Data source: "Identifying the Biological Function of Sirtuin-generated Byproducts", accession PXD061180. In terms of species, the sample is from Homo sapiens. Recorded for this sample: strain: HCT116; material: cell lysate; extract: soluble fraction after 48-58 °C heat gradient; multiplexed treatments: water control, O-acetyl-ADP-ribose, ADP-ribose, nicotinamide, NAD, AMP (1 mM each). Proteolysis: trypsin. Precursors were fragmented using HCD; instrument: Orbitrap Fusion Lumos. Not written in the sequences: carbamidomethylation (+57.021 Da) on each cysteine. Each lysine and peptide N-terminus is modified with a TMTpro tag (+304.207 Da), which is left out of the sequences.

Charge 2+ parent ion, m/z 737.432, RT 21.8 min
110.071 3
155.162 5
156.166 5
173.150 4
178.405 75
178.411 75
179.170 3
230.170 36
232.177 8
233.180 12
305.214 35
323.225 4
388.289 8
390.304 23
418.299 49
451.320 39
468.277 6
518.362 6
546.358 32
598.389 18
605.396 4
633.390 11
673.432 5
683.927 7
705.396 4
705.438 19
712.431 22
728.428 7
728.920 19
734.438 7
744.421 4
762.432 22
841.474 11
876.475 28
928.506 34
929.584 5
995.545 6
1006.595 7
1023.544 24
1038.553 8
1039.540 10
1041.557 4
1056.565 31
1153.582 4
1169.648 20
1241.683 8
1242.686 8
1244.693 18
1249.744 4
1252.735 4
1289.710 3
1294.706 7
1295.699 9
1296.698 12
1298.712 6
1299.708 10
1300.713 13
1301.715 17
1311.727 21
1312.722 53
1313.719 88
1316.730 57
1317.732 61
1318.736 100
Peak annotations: 305.21 [tag ion], 390.30 [a1], 418.30 [b1], 451.32 [y1], 518.36 [a2], 546.36 [b2], 598.39 [y2], 605.40 [a3], 633.39 [b3], 712.43 [y3], 728.43 [precursor-18^2], 728.92 [precursor-17^2], 734.44 [a4], 744.42 [b4-18], 762.43 [b4], 841.47 [y4], 876.48 [b5], 928.51 [y5], 995.55 [a6], 1023.54 [b6], 1038.55 [y6-18], 1039.54 [y6-17], 1056.57 [y6]
Peptide matches: {"LQSENFK": 0.75, "other": 0.25}
Measured neutral mass: 1472.849 Da